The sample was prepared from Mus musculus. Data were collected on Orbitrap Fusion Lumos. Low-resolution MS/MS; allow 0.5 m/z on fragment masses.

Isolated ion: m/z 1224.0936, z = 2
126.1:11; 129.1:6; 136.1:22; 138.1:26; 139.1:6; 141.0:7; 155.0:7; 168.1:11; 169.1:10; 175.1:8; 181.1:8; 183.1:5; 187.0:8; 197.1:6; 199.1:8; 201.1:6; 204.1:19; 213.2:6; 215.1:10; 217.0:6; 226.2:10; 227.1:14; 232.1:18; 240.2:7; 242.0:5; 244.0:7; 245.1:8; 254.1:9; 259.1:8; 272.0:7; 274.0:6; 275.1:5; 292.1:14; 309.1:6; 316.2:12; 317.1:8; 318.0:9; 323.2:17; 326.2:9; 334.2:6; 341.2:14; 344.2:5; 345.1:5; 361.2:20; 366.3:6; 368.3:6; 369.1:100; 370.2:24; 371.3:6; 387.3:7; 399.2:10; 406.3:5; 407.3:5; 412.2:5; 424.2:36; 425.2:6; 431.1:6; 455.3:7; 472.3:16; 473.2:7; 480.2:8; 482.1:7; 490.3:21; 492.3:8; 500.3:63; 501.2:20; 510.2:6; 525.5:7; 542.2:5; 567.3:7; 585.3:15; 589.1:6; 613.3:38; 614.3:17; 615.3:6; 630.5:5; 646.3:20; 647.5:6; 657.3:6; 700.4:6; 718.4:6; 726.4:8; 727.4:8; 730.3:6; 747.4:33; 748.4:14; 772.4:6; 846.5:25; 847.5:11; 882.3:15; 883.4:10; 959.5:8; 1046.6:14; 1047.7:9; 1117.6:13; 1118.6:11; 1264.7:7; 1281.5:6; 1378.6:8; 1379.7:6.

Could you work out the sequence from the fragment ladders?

Neutral mass 2446.173 Da (precursor m/z 1224.0936, 2+).

Beginning at water plus a proton (19.018), read the y ions from the C-terminus:
y1 175.1: +156.1 = R
y2 232.1: +57.0 = G
y3 361.2: +129.1 = E
y4 490.3: +129.1 = E
y 646.3: +156.0 = perhaps R, or G + V (order unknown)
y 747.4: +101.1 = T
y 846.5: +99.1 = V
y 959.5: +113.0 = L/I
y 1046.6: +87.1 = S
y 1117.6: +71.0 = A
y 1264.7: +147.1 = F
From the last y ion up to MH+: 1182.5 = residues left unassigned

Series: b; read from: N-terminus; start: a proton (1.007):
b 183.1: +182.1 = residues left unassigned
b 254.1: +71.0 = A
b 369.1: +115.0 = D
b 500.3: +131.2 = M
b 613.3: +113.0 = L/I
b 726.4: +113.1 = L/I

Given the precursor mass, the b ion at 726.4 and the y ion at 1264.7 break bonds that are 457.1 apart: residues left unassigned

Reading, N- to C-terminus: {182.1}ADMLL{457.1}FASLVT{156.0}EEGR (unresolved stretches are given as masses). Any L could be I.

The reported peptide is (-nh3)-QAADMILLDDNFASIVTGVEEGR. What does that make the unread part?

(-nh3)-QA weighs 182.069, for the gap of 182.1.
LDDN weighs 457.181, for the gap of 457.1.
GV weighs 156.090, for the gap of 156.0.
Whole peptide: calculated 2446.169 Da, measured 2446.173.

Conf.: very strong
Peak labels: {"y(1)": 175.1, "y(2)": 232.1, "y(3)": 361.2, "y(4)": 490.3, "y(6)": 646.3, "y(7)": 747.4, "y(8)": 846.5, "y(9)": 959.5, "y(10)": 1046.6, "y(11)": 1117.6, "y(12)": 1264.7, "b(2)": 183.1, "b(3)": 254.1, "b(4)": 369.1, "b(5)": 500.3, "b(6)": 613.3, "b(7)": 726.4, "y(2)-NH3": 215.1, "y(3)-NH3": 344.2, "y(7)-NH3": 730.3, "b(5)-H2O": 482.1, "a(3)": 226.2, "a(4)": 341.2, "a(6)": 585.3, "a(5) or y(4)-H2O": 472.3, "b(4) isotope": 370.2, "b(5) isotope": 501.2, "b(6) isotope": 614.3, "y(6) isotope": 647.5, "y(7) isotope": 748.4, "y(8) isotope": 847.5, "y(10) isotope": 1047.7, "y(11) isotope": 1118.6}